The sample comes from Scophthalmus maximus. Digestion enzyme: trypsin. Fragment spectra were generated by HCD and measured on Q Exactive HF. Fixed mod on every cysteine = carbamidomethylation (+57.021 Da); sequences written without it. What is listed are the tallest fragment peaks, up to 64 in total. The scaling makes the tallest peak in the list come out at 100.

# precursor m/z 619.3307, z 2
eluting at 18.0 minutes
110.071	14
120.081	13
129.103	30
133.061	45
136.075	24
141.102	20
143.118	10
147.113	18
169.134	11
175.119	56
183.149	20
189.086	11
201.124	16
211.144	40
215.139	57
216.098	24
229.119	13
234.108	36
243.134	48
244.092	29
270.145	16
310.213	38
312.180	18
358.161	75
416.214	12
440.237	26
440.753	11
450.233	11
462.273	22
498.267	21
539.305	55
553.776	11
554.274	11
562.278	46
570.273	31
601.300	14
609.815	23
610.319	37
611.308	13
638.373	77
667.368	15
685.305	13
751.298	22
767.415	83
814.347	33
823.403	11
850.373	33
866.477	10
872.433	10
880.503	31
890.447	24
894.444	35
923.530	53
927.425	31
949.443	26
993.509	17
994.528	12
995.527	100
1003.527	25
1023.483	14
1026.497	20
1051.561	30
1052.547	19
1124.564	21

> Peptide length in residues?
The peptide has 10 residues.

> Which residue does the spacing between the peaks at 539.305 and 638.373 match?
Observed 99.068, residue mass 99.068, matched to valine (V).

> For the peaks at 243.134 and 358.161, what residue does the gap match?
The difference is 115.027, which corresponds to aspartate (D), residue mass 115.027.

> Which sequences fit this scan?
LEDLEVVQHR - near certain

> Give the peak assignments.
110.07 is imm. H, 175.12 is y1, 201.12 is int DL-CO, 215.14 is a2, 229.12 is int DL, 243.13 is b2, 312.18 is y2, 358.16 is b3, 440.24 is y3, 440.75 is y7++, 498.27 is y8++, 539.31 is y4, 554.27 is y9-NH3++, 610.32 is parent-H2O++, 638.37 is y5, 767.42 is y6, 880.50 is y7, 995.53 is y8, 1124.56 is y9

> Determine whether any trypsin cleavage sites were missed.
Zero missed sites.

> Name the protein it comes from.
Spectrin beta chain (SMAX5B_021566, A0A2U9BN63), residues 966 to 975; it is shared, with other genes numbering 4.

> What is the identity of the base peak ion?
What appears at m/z 995.527 is y8, namely the last 8 residues (DLEVVQHR), charge 1+.

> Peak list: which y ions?
y1, y2, y3, y4, y5, y6, y7, y8 and y9.